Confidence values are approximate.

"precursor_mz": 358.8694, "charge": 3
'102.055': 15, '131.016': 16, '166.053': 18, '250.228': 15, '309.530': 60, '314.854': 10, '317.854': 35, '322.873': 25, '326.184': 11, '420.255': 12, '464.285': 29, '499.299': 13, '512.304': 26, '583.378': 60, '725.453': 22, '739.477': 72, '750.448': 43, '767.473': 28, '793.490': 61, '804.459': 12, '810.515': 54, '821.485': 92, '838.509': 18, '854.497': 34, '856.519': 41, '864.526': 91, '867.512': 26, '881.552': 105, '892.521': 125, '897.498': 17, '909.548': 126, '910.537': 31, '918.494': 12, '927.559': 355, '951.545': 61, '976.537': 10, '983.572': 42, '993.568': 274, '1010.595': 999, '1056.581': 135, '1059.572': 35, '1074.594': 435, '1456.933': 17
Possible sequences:
  RAQRVRAAM(ox) [very likely]
Modified residues: oxidation on M9 | Molecular formula: C42H79N19O12S | Theoretical neutral mass: 1073.5876 Da | Share of listed intensity explained: 33% | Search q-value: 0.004 | Species: Homo sapiens | Measured neutral mass: 1073.586 Da
Fragment ions: {"p": 1074.594, "b8": 909.548, "b8-NH3": 892.521, "a8": 881.552, "b7-NH3": 821.485, "a6": 739.477, "a7": 810.515, "b6-NH3": 750.448, "y8-CH4SO": 854.497, "b6": 767.473, "b4": 512.304, "y1": 166.053, "b7": 838.509, "y1-CH4SO": 102.055, "y5-CH4SO": 499.299, "y8": 918.494}

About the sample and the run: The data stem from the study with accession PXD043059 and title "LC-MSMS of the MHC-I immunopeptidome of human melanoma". The sample analysed here came from Homo sapiens. Experimental condition: extract: MHC class I immunoprecipitated peptides. A protease was not used on the sample before the peptides were measured. Measured on orbitrap.